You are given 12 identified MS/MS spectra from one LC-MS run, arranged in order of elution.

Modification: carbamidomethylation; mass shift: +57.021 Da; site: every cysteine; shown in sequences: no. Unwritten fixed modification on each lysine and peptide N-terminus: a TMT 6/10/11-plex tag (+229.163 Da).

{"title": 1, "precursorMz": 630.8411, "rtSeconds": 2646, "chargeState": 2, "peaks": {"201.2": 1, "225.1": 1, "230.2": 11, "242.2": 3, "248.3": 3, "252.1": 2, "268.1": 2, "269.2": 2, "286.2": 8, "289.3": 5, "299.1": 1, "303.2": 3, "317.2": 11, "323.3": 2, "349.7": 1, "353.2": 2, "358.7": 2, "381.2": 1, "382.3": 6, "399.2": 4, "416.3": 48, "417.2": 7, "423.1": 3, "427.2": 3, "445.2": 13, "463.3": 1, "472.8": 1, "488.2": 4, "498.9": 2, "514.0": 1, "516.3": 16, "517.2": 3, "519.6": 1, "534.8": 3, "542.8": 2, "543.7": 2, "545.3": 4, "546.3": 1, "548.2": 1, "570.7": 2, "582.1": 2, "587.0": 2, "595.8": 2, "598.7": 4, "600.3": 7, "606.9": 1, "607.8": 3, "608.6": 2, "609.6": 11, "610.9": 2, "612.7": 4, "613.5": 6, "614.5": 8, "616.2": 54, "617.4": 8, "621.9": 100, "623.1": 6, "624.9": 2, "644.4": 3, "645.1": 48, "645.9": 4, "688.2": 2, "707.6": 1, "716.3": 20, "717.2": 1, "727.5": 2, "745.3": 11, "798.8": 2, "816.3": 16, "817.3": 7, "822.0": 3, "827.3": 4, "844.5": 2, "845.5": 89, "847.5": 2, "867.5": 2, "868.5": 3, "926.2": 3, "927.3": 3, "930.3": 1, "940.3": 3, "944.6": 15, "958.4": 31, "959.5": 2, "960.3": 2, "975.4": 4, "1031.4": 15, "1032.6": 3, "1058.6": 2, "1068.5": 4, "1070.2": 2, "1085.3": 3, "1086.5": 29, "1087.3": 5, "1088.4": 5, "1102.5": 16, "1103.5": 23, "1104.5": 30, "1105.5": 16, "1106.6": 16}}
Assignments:
| m/z | ion |
|---|---|
| 286.2 | y(2)-NH3 |
| 289.3 | a(1) |
| 303.2 | y(2) |
| 317.2 | b(1) |
| 399.2 | y(3)-NH3 |
| 416.3 | y(3) |
| 427.2 | b(2)-H2O |
| 445.2 | b(2) |
| 488.2 | a(3) |
| 516.3 | b(3) |
| 517.2 | b(3) isotope |
| 545.3 | y(4) |
| 546.3 | y(4) isotope |
| 616.2 | y(5) |
| 617.4 | y(5) isotope |
| 621.9 | parent-H2O(2+) |
| 645.1 | b(4) |
| 716.3 | b(5) |
| 717.2 | b(5) isotope |
| 745.3 | y(6) |
| 816.3 | y(7) |
| 817.3 | y(7) isotope |
| 827.3 | b(6)-H2O |
| 845.5 | b(6) |
| 940.3 | b(7)-H2O |
| 944.6 | y(8) |
| 958.4 | b(7) |
| 959.5 | b(7) isotope |
| 1068.5 | b(8)-H2O |
| 1086.5 | b(8) |
| 1087.3 | b(8) isotope |
Putative peptide: SQAEAELQR (firm)

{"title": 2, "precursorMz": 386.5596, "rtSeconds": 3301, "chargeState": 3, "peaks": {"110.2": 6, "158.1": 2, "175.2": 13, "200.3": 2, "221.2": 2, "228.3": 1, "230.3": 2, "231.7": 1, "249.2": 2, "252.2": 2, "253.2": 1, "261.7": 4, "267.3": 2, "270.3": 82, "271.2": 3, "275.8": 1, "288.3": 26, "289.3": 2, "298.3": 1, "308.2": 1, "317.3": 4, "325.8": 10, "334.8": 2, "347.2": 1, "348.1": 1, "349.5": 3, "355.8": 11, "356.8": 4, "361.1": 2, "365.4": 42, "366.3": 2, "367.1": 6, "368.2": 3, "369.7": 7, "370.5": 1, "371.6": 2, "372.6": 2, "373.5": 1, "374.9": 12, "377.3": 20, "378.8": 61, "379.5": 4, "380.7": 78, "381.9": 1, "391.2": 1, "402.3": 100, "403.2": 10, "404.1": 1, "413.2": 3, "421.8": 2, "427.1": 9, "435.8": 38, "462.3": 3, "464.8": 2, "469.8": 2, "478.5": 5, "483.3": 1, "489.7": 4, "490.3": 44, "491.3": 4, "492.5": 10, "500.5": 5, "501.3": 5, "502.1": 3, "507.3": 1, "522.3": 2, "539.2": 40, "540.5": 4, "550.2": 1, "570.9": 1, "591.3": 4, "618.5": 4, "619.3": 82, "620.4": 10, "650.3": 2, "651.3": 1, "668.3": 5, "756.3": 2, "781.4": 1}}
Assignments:
| m/z | ion |
|---|---|
| 158.1 | y(1)-NH3 |
| 175.2 | y(1) |
| 270.3 | y(4)(2+) |
| 288.3 | y(2) |
| 325.8 | y(5)-H2O(2+) |
| 334.8 | y(5)(2+) |
| 377.3 | b(1) |
| 378.8 | b(4)(2+) |
| 380.7 | parent-H2O(3+) |
| 402.3 | y(3) |
| 403.2 | y(3) isotope |
| 435.8 | b(5)(2+) |
| 462.3 | a(2) |
| 490.3 | b(2) |
| 491.3 | b(2) isotope |
| 492.5 | b(6)(2+) |
| 539.2 | y(4) |
| 591.3 | a(3) |
| 619.3 | b(3) |
| 620.4 | b(3) isotope |
| 668.3 | y(5) |
| 756.3 | b(4) |
Putative peptide: FLEHNIR (firm)

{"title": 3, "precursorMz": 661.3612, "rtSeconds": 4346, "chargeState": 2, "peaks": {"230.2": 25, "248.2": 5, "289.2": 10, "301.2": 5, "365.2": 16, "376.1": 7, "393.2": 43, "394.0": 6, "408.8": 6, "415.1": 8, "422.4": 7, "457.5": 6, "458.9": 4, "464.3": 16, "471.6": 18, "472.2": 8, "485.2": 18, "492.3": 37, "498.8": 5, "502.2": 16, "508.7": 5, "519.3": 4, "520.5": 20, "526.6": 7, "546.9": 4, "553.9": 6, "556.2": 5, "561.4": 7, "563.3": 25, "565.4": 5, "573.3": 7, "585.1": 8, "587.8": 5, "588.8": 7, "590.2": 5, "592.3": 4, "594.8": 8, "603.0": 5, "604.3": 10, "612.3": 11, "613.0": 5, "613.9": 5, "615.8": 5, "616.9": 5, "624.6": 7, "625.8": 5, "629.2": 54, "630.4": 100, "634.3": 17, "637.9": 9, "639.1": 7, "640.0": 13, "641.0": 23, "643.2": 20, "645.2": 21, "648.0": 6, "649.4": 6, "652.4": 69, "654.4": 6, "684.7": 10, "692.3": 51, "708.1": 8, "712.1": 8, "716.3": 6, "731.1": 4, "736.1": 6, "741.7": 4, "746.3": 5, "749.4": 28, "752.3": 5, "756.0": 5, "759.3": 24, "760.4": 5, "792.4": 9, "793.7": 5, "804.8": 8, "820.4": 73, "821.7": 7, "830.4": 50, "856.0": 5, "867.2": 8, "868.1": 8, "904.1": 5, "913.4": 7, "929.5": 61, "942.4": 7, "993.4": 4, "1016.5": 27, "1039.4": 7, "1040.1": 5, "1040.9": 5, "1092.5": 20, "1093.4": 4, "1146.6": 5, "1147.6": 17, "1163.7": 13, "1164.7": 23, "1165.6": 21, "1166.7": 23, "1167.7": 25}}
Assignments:
| m/z | ion |
|---|---|
| 289.2 | y(2)-NH3 |
| 365.2 | a(1) |
| 393.2 | b(1) |
| 464.3 | a(2) |
| 485.2 | y(4)-NH3 |
| 492.3 | b(2) |
| 502.2 | y(4) |
| 556.2 | y(5)-NH3 |
| 563.3 | b(3) |
| 573.3 | y(5) |
| 612.3 | y(6)-H2O |
| 630.4 | y(6) |
| 652.4 | parent-H2O(2+) |
| 692.3 | b(4) |
| 749.4 | b(5) |
| 759.3 | y(7) |
| 760.4 | y(7) isotope |
| 792.4 | a(6) |
| 820.4 | b(6) |
| 830.4 | y(8) |
| 929.5 | y(9) |
| 1016.5 | b(8) |
| 1147.6 | b(9) |
Putative peptide: YVAEGAPVMR (firm)

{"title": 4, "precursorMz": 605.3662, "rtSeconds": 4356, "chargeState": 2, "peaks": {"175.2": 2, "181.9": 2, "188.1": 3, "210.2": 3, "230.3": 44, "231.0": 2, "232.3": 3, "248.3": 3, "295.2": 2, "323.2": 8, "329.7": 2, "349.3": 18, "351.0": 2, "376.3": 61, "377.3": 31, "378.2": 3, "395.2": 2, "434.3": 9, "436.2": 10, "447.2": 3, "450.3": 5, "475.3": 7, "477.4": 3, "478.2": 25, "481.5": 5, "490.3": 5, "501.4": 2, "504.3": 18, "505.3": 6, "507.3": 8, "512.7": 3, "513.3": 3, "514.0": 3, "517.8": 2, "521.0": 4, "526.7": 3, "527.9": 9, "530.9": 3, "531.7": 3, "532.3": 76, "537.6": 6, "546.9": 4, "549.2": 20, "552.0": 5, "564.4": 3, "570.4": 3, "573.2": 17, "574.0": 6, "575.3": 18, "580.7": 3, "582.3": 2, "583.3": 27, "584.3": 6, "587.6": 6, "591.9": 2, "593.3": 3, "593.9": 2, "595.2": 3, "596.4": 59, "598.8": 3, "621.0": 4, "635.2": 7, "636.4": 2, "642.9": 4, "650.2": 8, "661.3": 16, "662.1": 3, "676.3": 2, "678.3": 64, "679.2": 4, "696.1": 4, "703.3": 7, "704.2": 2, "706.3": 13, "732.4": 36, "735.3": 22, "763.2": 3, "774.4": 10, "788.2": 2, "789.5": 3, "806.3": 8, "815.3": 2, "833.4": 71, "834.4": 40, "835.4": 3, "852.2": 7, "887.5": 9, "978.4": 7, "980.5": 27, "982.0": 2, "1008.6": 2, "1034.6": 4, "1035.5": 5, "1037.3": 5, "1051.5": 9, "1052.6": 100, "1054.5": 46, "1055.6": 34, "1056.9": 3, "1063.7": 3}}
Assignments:
| m/z | ion |
|---|---|
| 349.3 | a(1) |
| 376.3 | y(1) |
| 447.2 | y(2) |
| 450.3 | a(2) |
| 478.2 | b(2) |
| 549.2 | b(3) |
| 596.4 | parent-H2O(2+) |
| 661.3 | y(4) |
| 662.1 | y(4) isotope |
| 732.4 | y(5) |
| 833.4 | y(6) |
Putative peptide: FTADVAK (good)

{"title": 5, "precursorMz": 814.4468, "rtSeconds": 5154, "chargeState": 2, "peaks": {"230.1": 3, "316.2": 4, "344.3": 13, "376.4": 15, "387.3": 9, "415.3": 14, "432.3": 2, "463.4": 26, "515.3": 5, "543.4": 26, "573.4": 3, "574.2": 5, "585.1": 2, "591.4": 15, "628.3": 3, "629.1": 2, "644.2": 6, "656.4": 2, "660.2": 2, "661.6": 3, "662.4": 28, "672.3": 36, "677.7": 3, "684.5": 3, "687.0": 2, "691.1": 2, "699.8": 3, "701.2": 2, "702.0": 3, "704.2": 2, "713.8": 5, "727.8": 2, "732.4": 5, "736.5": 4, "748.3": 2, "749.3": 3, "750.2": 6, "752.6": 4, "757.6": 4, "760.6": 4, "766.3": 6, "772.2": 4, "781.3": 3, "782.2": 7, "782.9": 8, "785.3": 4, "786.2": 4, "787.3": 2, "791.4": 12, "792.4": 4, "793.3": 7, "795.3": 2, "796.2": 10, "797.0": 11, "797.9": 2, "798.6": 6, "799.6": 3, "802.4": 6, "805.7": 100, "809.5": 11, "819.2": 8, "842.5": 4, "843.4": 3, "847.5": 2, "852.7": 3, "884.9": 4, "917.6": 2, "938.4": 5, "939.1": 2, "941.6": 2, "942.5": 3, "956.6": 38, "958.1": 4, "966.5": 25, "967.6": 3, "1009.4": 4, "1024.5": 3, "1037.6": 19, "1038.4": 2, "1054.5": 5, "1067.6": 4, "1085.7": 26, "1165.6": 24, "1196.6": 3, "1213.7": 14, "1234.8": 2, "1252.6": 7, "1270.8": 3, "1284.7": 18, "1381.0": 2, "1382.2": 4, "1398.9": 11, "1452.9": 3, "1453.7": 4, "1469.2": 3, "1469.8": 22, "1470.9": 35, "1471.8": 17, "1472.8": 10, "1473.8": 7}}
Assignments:
| m/z | ion |
|---|---|
| 316.2 | a(1) |
| 344.3 | b(1) |
| 376.4 | y(1) |
| 387.3 | a(2) |
| 415.3 | b(2) |
| 463.4 | y(2) |
| 515.3 | a(3) |
| 543.4 | b(3) |
| 573.4 | y(3)-H2O |
| 591.4 | y(3) |
| 662.4 | y(4) |
| 672.3 | b(4) |
| 791.4 | a(5) or y(5)-H2O |
| 802.4 | b(5)-NH3 |
| 805.7 | parent-H2O(2+) |
| 809.5 | y(5) |
| 956.6 | y(6) |
| 966.5 | b(6) |
| 967.6 | b(6) isotope |
| 1037.6 | b(7) |
| 1038.4 | b(7) isotope |
| 1067.6 | y(7)-H2O |
| 1085.7 | y(7) |
| 1165.6 | b(8) |
| 1213.7 | y(8) |
| 1252.6 | b(9) |
| 1284.7 | y(9) |
Putative peptide: NAQEFFAQSK (firm)

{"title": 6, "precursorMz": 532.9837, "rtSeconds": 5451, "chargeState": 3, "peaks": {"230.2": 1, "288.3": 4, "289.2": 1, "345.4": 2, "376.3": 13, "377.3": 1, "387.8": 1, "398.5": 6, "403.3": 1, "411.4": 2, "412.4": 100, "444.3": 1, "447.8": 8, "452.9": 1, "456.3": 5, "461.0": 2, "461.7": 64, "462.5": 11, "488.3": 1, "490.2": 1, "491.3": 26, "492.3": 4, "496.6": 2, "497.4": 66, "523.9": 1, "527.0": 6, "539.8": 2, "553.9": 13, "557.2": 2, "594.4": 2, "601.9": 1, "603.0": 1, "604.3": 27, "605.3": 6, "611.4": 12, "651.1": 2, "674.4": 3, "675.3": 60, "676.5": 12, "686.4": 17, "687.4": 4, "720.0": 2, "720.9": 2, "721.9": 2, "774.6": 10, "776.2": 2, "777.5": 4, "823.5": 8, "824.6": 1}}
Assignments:
| m/z | ion |
|---|---|
| 345.4 | b(1) |
| 376.3 | y(1) |
| 377.3 | y(1) isotope |
| 412.4 | b(5)(2+) |
| 456.3 | y(6)(2+) |
| 461.7 | b(6)(2+) |
| 491.3 | y(2) |
| 492.3 | y(2) isotope |
| 497.4 | b(7)(2+) |
| 527.0 | parent-H2O(3+) |
| 553.9 | b(8)(2+) |
| 557.2 | b(3) |
| 604.3 | y(3) |
| 605.3 | y(3) isotope |
| 611.4 | b(9)(2+) |
| 675.3 | y(4) |
| 676.5 | y(4) isotope |
| 686.4 | b(4) |
| 687.4 | b(4) isotope |
| 774.6 | y(5) |
| 823.5 | b(5) |
| 824.6 | b(5) isotope |
Putative peptide: DVLEHVALDK (firm)

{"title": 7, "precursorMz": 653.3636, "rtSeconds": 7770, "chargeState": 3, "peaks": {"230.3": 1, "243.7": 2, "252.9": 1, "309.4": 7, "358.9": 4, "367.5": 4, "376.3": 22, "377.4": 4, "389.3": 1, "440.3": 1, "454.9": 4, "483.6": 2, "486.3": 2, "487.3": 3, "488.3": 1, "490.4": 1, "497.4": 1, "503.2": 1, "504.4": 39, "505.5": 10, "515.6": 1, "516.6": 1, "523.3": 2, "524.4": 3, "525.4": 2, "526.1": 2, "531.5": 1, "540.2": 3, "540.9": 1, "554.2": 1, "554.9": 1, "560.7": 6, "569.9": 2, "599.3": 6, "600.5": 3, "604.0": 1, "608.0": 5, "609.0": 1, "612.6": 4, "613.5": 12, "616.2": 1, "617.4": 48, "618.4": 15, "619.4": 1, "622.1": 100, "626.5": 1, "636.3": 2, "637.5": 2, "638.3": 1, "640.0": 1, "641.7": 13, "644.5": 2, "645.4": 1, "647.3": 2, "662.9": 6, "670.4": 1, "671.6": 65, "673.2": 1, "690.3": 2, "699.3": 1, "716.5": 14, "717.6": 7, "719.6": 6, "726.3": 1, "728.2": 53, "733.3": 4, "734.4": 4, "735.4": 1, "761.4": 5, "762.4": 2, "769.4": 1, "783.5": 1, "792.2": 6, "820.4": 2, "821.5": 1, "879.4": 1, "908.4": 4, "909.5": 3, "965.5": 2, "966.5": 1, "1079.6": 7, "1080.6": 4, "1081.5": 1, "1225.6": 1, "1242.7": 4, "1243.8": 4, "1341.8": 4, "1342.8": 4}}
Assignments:
| m/z | ion |
|---|---|
| 309.4 | y(3)(2+) |
| 358.9 | y(4)(2+) |
| 376.3 | y(1) |
| 377.4 | y(1) isotope |
| 454.9 | b(6)(2+) |
| 486.3 | y(2)-H2O |
| 487.3 | y(2)-NH3 |
| 504.4 | y(2) |
| 505.5 | y(2) isotope |
| 540.2 | b(8)(2+) |
| 617.4 | y(3) |
| 618.4 | y(3) isotope |
| 622.1 | b(9)(2+) |
| 671.6 | b(10)(2+) |
| 716.5 | y(4) |
| 717.6 | y(4) isotope |
| 728.2 | b(11)(2+) |
| 761.4 | b(5) |
| 762.4 | b(5) isotope |
| 908.4 | b(6) |
| 909.5 | b(6) isotope |
| 965.5 | b(7) |
| 966.5 | b(7) isotope |
| 1079.6 | b(8) |
| 1080.6 | b(8) isotope |
| 1242.7 | b(9) |
| 1341.8 | b(10) |
| 1342.8 | b(10) isotope |
Putative peptide: LMTDAFGNYVIQK (firm)

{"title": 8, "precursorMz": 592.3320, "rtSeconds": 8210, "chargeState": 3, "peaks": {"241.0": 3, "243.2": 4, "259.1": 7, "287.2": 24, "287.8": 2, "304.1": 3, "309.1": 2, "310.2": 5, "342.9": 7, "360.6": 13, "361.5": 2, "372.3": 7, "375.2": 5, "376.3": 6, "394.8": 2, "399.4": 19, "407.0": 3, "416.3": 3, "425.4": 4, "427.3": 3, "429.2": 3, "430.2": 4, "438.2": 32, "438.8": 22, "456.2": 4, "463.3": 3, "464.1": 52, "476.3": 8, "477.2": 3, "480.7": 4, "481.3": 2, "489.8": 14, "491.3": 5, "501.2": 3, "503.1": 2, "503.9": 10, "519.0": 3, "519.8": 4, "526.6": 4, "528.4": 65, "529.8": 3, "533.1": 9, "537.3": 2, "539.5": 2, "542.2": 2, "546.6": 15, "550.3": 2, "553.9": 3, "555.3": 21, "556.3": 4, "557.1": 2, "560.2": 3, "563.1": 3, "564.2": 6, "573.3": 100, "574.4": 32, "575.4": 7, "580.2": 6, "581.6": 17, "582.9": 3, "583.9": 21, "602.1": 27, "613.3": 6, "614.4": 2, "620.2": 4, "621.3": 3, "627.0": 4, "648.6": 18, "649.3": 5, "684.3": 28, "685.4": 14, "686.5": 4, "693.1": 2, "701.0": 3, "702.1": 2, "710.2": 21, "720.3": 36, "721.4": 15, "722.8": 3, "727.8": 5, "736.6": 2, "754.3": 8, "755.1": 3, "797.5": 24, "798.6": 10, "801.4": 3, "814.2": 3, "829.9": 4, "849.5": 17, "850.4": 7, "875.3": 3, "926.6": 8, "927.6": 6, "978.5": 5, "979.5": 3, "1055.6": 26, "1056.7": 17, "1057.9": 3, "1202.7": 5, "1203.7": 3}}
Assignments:
| m/z | ion |
|---|---|
| 304.1 | y(2) |
| 360.6 | y(6)(2+) |
| 375.2 | y(3) |
| 399.4 | b(5)(2+) |
| 464.1 | b(6)(2+) |
| 476.3 | y(4) |
| 477.2 | y(4) isotope |
| 489.8 | y(8)(2+) |
| 528.4 | b(7)(2+) |
| 546.6 | y(9)(2+) |
| 555.3 | y(5)-H2O or b(3) |
| 573.3 | y(5) |
| 574.4 | y(5) isotope |
| 684.3 | b(4) |
| 685.4 | b(4) isotope |
| 720.3 | y(6) |
| 721.4 | y(6) isotope |
| 797.5 | b(5) |
| 798.6 | b(5) isotope |
| 849.5 | y(7) |
| 850.4 | y(7) isotope |
| 926.6 | b(6) |
| 1055.6 | b(7) |
| 1056.7 | b(7) isotope |
| 1202.7 | b(8) |
| 1203.7 | b(8) isotope |
Putative peptide: LLVELEEFPTAER (firm)

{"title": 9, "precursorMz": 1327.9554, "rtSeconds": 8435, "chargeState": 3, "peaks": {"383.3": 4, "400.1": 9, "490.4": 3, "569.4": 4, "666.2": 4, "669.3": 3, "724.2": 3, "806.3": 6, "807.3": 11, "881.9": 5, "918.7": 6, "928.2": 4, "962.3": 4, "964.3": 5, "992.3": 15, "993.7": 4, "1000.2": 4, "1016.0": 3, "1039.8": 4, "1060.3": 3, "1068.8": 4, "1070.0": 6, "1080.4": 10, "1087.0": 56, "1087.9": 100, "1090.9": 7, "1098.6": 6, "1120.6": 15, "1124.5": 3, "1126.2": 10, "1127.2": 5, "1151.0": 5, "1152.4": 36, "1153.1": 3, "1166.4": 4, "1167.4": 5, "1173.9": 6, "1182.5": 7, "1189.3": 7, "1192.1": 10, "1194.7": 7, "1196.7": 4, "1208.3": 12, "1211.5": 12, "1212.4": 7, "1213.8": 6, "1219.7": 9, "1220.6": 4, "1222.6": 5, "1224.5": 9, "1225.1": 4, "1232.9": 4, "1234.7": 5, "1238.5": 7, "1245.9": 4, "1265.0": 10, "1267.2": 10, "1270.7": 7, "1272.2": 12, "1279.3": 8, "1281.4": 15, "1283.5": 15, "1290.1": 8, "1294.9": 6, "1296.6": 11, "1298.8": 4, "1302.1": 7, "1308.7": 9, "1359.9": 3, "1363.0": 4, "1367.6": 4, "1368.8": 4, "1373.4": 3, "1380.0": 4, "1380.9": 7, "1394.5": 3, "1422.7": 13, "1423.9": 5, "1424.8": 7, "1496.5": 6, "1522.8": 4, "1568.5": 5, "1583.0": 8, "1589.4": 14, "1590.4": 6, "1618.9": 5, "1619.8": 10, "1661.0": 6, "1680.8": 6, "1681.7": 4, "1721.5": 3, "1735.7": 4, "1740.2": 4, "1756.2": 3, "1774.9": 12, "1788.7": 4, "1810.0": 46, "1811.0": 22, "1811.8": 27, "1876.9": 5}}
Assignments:
| m/z | ion |
|---|---|
| 400.1 | y(4) |
| 490.4 | a(3) |
| 992.3 | y(9) or b(9) |
| 1087.0 | y(20)(2+) |
| 1120.6 | y(10) |
| 1208.3 | y(22)(2+) |
| 1265.0 | y(23)(2+) |
| 1367.6 | b(14) |
| 1422.7 | y(13) |
| 1423.9 | y(13) isotope |
| 1618.9 | y(15) |
| 1661.0 | b(32)(2+) |
| 1680.8 | b(17) |
| 1681.7 | b(17) isotope |
| 1810.0 | b(18) |
| 1811.0 | b(18) isotope |
Putative peptide: AGCGGTTTGSSGGSSLLEPLQTDPVACAQWSGFDPAGR (good)

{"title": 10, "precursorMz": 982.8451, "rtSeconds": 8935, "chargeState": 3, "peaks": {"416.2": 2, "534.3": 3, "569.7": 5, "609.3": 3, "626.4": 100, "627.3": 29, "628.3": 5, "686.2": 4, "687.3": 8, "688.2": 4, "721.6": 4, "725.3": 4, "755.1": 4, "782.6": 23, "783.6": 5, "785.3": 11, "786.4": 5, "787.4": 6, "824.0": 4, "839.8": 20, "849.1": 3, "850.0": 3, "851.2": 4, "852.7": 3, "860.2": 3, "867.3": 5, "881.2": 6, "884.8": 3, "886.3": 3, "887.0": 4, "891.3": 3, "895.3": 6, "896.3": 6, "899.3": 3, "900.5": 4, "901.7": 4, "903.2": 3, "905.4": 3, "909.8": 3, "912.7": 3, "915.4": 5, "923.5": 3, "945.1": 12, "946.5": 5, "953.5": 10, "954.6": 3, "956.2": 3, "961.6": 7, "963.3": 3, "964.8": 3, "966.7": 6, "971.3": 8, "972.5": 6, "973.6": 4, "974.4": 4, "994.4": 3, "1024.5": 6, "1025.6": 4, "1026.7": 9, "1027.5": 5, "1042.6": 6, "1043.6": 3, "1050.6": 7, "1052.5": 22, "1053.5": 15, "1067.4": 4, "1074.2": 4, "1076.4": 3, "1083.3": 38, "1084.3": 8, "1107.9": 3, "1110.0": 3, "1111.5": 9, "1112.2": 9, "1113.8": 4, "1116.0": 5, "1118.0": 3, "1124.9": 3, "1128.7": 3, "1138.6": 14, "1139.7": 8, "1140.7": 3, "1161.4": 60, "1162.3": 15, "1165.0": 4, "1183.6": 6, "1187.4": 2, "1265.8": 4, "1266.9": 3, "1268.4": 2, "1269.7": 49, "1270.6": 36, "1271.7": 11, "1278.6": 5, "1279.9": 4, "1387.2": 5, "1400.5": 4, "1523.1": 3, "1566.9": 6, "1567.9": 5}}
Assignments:
| m/z | ion |
|---|---|
| 416.2 | y(3) |
| 626.4 | y(5) |
| 627.3 | y(5) isotope |
| 721.6 | b(4) |
| 782.6 | y(7) |
| 783.6 | y(7) isotope |
| 839.8 | y(16)(2+) |
| 953.5 | b(15)-H2O(2+) |
| 1026.7 | b(16)(2+) |
| 1083.3 | b(17)(2+) |
| 1111.5 | b(18)(2+) |
| 1113.8 | y(20)(2+) |
| 1138.6 | b(7) |
| 1139.7 | b(7) isotope |
| 1161.4 | b(19)(2+) |
| 1265.8 | y(12) |
| 1266.9 | y(12) isotope |
| 1269.7 | b(8) |
| 1270.6 | b(8) isotope |
| 1566.9 | b(11) |
| 1567.9 | b(11) isotope |
Putative peptide: YVTQCWAMPSIDGGQQLGVPLQLR (firm)

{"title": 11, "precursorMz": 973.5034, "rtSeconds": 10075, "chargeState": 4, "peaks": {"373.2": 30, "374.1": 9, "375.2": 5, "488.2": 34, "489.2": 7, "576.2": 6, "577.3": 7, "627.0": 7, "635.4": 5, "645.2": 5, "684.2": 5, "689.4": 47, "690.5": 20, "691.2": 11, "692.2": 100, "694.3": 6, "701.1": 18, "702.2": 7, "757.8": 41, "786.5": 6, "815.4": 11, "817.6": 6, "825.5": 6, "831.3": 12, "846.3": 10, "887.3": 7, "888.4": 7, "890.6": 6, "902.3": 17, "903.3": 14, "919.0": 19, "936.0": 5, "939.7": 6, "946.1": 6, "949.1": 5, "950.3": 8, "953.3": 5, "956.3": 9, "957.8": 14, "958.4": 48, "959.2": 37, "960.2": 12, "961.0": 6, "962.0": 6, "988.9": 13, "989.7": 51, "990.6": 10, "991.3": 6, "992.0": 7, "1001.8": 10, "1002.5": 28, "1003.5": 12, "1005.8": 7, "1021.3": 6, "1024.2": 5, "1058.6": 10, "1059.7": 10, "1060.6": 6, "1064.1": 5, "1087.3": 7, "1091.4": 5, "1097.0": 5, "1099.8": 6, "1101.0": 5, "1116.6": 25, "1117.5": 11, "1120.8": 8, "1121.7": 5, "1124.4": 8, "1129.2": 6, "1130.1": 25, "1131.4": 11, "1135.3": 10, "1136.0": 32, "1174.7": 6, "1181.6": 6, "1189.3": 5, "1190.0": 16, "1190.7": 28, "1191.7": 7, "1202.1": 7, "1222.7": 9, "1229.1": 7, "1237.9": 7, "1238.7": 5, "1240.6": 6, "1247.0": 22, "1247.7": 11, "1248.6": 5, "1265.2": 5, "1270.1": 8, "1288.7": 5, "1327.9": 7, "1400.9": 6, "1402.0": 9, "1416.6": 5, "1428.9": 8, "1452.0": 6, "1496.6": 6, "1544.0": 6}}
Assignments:
| m/z | ion |
|---|---|
| 373.2 | y(3) |
| 374.1 | y(3) isotope |
| 488.2 | y(4) |
| 576.2 | b(4) |
| 689.4 | b(5) |
| 690.5 | b(5) isotope |
| 786.5 | b(6) |
| 815.4 | y(7) |
| 902.3 | y(8) |
| 958.4 | y(18)(2+) |
| 988.9 | b(17)(2+) |
| 1001.8 | y(19)(2+) |
| 1002.5 | b(8) |
| 1003.5 | b(8) isotope |
| 1058.6 | y(20)(2+) |
| 1120.8 | b(20)-H2O(2+) |
| 1190.0 | y(22)(2+) |
Putative peptide: STASLPTDPSTILFDNSPPSLTVVTFASNNVDPTR (firm)

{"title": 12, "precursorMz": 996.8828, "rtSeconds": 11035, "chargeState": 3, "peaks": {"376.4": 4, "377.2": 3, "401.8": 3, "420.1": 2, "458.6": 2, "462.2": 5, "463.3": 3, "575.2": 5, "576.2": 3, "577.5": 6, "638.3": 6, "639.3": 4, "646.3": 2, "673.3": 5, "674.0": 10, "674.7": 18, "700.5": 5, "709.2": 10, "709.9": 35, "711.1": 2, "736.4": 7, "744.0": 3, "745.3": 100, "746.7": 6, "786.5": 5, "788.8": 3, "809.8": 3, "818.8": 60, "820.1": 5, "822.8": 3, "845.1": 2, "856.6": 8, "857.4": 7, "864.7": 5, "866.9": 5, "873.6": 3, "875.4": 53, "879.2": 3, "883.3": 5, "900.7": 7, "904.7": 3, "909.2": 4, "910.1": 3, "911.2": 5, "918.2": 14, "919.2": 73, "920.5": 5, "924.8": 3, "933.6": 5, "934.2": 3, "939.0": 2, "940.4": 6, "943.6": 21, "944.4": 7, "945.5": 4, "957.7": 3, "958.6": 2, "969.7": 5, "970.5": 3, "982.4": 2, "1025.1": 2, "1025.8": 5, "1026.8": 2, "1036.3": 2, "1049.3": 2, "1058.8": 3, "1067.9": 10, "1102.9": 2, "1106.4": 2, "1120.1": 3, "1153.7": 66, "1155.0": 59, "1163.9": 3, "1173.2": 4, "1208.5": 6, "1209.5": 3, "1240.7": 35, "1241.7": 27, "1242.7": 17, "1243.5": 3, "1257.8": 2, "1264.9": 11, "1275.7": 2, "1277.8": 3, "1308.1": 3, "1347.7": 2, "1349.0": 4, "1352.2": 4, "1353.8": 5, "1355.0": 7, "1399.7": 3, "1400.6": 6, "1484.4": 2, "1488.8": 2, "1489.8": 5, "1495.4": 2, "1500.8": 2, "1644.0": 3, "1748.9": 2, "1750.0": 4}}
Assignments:
| m/z | ion |
|---|---|
| 462.2 | y(4) |
| 575.2 | y(5) |
| 646.3 | y(6) |
| 673.3 | b(4) |
| 674.0 | b(11)(2+) |
| 745.3 | b(13)(2+) |
| 818.8 | b(14)(2+) |
| 856.6 | y(8) |
| 875.4 | b(15)(2+) |
| 918.2 | b(16)(2+) |
| 943.6 | y(9) |
| 944.4 | y(9) isotope |
| 1153.7 | y(11) |
| 1240.7 | y(12) |
| 1241.7 | y(12) isotope |
| 1275.7 | b(10) |
| 1353.8 | y(13) |
| 1488.8 | b(13) |
| 1500.8 | y(14) |
| 1748.9 | b(15) |
Putative peptide: ESLNLM[+15.9949]GDGLAAAFLSPLSPLALSSLR (firm)

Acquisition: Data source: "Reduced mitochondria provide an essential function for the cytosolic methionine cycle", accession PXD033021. The biological material was derived from Paratrimastix pyriformis. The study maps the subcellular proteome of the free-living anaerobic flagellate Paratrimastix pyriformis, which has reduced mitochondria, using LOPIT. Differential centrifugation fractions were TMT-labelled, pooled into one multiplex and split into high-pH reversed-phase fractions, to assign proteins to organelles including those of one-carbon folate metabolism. Experimental condition: material: cells; tmt channels: differential centrifugation subcellular fractions (LOPIT). The peptides result from digestion with trypsin. Fragment spectra were generated by CID and measured on Orbitrap Fusion. Expect fragment mass errors of up to 0.5 m/z.